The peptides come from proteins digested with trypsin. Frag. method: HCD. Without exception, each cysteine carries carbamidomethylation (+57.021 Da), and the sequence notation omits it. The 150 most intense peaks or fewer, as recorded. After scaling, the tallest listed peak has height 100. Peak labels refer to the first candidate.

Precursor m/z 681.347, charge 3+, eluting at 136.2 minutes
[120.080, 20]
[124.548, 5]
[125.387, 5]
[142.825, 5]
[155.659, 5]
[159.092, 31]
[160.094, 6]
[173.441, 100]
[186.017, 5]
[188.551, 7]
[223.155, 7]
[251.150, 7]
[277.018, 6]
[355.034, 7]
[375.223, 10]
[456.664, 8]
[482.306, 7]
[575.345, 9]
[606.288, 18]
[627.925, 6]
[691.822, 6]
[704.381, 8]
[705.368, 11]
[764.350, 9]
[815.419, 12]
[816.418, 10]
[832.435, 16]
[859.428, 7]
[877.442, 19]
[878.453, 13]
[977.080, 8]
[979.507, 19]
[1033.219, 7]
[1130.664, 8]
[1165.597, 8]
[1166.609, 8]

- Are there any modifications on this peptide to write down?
  No.

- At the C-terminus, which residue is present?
  K, lysine.

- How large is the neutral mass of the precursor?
  Computed: 2041.019 Da. Method: (m/z − 1.00728) × 3.

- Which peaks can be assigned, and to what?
  159.092: Imm-W; 120.080: Imm-F; 979.507: y8; 877.442: b8; 606.288: b5; 832.435: y7; 878.453: b8 13C; 815.419: y7-NH3; 375.223: y3; 816.418: y7-NH3 13C; 575.345: y5; 1165.597: y9; 704.381: y6; 1166.609: y9 13C; 251.150: b2; 859.428: b8-H2O; 223.155: a2; 160.094: Imm-W 13C

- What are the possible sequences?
  1) HIPEEVTAWFQETVLDK [high]

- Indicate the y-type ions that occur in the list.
  y3, y5, y6, y7, y8 and y9.

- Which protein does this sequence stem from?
  Tudor domain-containing protein 6 (Tdrd6, P61407), residues 1110 to 1126.

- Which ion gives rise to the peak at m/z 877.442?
  The ion b8 accounts for m/z 877.442: the first 8 residues (HIPEEVTA), charge 1+.